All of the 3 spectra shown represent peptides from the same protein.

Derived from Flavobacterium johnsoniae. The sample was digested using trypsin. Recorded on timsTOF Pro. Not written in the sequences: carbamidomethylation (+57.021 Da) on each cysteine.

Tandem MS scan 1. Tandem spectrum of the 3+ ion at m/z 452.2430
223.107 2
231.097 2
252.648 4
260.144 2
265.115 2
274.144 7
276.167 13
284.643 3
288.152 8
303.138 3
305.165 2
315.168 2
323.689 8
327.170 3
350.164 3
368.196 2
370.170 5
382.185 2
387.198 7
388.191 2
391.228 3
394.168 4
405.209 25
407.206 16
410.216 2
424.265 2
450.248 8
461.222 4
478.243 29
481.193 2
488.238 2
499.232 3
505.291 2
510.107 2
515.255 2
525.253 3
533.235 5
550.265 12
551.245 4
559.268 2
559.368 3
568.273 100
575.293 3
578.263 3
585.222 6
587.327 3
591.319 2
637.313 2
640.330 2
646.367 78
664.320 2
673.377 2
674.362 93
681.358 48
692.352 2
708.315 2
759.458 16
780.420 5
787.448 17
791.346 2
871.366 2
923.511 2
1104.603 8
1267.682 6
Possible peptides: {"SYRAPVIYETR": "99%"}
Identified fragments: 223.107 a2; 231.097 int. ET; 276.167 y2; 284.643 y4++; 288.152 b5++; 387.198 y3-H2O; 405.209 y3; 407.206 b3; 424.265 int. RAPV; 450.248 a4; 461.222 b4-NH3; 478.243 b4; 550.265 y4-H2O; 551.245 y4-NH3; 568.273 y4; 575.293 b5; 646.367 a6; 674.362 b6; 681.358 y5; 780.420 y6; 787.448 b7; 1104.603 y9; 1267.682 y10

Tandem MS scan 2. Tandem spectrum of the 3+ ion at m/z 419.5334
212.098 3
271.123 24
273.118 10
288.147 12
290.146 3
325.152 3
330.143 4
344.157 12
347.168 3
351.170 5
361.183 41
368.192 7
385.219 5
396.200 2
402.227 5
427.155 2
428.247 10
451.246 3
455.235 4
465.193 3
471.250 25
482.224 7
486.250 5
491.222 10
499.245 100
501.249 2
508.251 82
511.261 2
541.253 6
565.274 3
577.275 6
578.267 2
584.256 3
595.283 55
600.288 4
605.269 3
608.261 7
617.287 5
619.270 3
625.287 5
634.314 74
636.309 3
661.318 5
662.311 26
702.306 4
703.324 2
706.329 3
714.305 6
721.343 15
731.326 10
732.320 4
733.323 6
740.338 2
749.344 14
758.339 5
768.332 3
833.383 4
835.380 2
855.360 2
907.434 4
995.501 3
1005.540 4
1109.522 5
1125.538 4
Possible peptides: {"MRPNYSFADR": "99%"}
Identified fragments: 271.123 b2-NH3; 273.118 y2-NH3; 288.147 b2; 290.146 y2; 344.157 y3-NH3; 361.183 y3; 471.250 a4; 482.224 b4-NH3; 491.222 y4-NH3; 499.245 b4; 508.251 y4; 577.275 y5-H2O; 578.267 y5-NH3; 595.283 y5; 634.314 a5; 662.311 b5; 721.343 a6; 731.326 b6-H2O; 732.320 b6-NH3; 740.338 y6-H2O; 749.344 b6; 758.339 y6; 855.360 y7-NH3; 1125.538 y9

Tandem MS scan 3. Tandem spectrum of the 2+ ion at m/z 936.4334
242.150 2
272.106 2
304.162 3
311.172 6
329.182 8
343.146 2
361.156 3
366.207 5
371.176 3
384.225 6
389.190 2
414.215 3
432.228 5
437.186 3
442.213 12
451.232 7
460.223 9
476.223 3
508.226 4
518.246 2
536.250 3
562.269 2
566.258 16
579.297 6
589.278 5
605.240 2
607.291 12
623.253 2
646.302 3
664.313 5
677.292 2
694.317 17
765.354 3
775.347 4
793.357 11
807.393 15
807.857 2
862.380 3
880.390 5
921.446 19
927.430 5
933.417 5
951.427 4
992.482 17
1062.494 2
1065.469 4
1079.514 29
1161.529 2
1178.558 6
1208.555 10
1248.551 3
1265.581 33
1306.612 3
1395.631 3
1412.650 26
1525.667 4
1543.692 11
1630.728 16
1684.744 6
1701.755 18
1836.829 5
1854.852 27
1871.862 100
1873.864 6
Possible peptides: {"AVASMFGESANLQDFER": "99%"}
Identified fragments: 242.150 b3; 304.162 y2; 311.172 b4-H2O; 329.182 b4; 432.228 a5; 437.186 int. ASMF; 442.213 b5-H2O; 451.232 y3; 460.223 b5; 566.258 y4; 579.297 a6; 589.278 b6-H2O; 607.291 b6; 646.302 b7-H2O; 664.313 b7; 677.292 y5-NH3; 694.317 y5; 775.347 b8-H2O; 793.357 b8; 807.393 y6; 862.380 b9-H2O; 880.390 b9; 921.446 y7; 927.430 parent-H2O++; 933.417 b10-H2O; 951.427 b10; 992.482 y8; 1062.494 y9-NH3; 1065.469 b11; 1079.514 y9; 1161.529 b12-NH3; 1178.558 b12; 1208.555 y10; 1248.551 y11-NH3; 1265.581 y11; 1306.612 b13; 1395.631 y12-NH3; 1412.650 y12; 1525.667 y13-H2O; 1543.692 y13; 1630.728 y14; 1684.744 y15-NH3; 1701.755 y15; 1871.862 parent

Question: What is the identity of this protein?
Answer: DUF3300 domain-containing protein (SAMN05444388_102334, A0A1M5J0N9).

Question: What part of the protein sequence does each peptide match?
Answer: AVASMFGESANLQDFER (41-57), SYRAPVIYETR (205-215), MRPNYSFADR (223-232).

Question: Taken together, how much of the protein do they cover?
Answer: 38 of 425 residues; coverage 9%.